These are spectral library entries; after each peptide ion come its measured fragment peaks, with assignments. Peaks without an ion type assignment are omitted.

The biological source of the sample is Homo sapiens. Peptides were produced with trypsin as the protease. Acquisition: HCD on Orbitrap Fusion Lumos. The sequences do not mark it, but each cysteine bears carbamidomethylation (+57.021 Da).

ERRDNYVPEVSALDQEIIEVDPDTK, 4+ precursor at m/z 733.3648
(951.4523 m/z, 1000) "b16++"
(460.2406 m/z, 776) "y4"
(822.9020 m/z, 730) "b14++"
(916.4595 m/z, 603) "y8"
(708.8468 m/z, 503) "b12++"
(803.3777 m/z, 465) "y7"
(765.3885 m/z, 345) "b13++"
(674.3343 m/z, 302) "y6"
(886.9302 m/z, 301) "b15++"
(1007.9935 m/z, 293) "b17++"
(248.1608 m/z, 237) "y2"
(227.1028 m/z, 207) "int(PE)"
(1029.5441 m/z, 201) "y9"
(664.3221 m/z, 194) "b11-H2O++"
(201.1234 m/z, 176) "int(EV-CO)"
(136.0758 m/z, 168) "Y immonium"
(575.2671 m/z, 166) "y5"
(580.2782 m/z, 159) "b9++"
(673.3289 m/z, 153) "b11++"
(467.2312 m/z, 145) "b7++"
(629.8132 m/z, 140) "b10++"
(243.1342 m/z, 138) "int(EI)"
(215.1391 m/z, 137) "int(EI-CO)"
(634.9730 m/z, 133) "b16+++ isotope"
(942.4471 m/z, 114) "b16-H2O++"
(129.1024 m/z, 113) "y1-H2O"
(634.6365 m/z, 97) "b16+++"
(147.1130 m/z, 93) "y1"
(244.0930 m/z, 92) "int(DQ)"
(197.1286 m/z, 84) "int(VP)"
(1158.5901 m/z, 83) "y10"
(229.1185 m/z, 80) "int(EV)"
(785.3725 m/z, 74) "y7-H2O"
(258.1087 m/z, 74) "int(QE)"
(169.1338 m/z, 73) "int(VP-CO)"
(199.1077 m/z, 71) "int(PE-CO)"
Certainty: confident, 99%